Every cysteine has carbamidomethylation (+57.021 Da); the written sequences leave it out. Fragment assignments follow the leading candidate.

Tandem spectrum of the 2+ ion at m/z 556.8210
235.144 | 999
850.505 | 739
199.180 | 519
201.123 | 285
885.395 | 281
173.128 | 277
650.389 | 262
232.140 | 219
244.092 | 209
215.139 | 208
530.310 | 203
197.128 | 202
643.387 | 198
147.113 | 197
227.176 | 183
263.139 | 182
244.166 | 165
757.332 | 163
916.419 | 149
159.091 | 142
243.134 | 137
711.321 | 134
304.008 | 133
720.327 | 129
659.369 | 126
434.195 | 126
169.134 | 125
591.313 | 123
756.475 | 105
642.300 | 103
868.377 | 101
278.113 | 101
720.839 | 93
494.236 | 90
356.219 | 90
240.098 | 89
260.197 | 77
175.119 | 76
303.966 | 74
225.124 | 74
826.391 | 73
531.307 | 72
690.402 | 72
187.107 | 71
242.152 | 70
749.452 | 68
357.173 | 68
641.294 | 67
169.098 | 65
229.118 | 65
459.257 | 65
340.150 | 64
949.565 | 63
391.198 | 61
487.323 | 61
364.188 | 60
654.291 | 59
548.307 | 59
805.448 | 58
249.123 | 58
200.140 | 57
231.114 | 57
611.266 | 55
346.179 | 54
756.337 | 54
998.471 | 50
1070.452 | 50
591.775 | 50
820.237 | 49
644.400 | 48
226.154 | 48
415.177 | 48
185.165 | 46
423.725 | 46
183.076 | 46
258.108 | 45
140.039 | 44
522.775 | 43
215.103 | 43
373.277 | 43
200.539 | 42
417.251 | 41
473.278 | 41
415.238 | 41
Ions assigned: 147.113 y1; 260.197 y2; 373.277 y3; 487.323 y4; 244.166 y4^2; 650.389 y5; 749.452 y6; 850.505 y7; 949.565 y8; 263.139 b2; 364.188 b3; 346.179 b3-18; 235.144 a2; 548.307 precursor-17^2; 391.198 int(YNL)
Peptide candidates: {"YVTVYNLIK": "99%"}
Modifications: none; Theoretical neutral mass: 1111.6277 Da; Precursor mass error: -0.3 ppm; Matched intensity: 30%; Bonds covered: 8 of 8; Species: Bos taurus; Precursor neutral mass: 1111.627 Da; Residues whose order the peaks leave open: none

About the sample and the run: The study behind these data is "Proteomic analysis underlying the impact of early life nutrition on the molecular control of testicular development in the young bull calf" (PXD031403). Source organism: Bos taurus. Sample details: material: testes parenchyma. Enzyme: trypsin. Acquisition details: instrument Q Exactive, fragmentation HCD.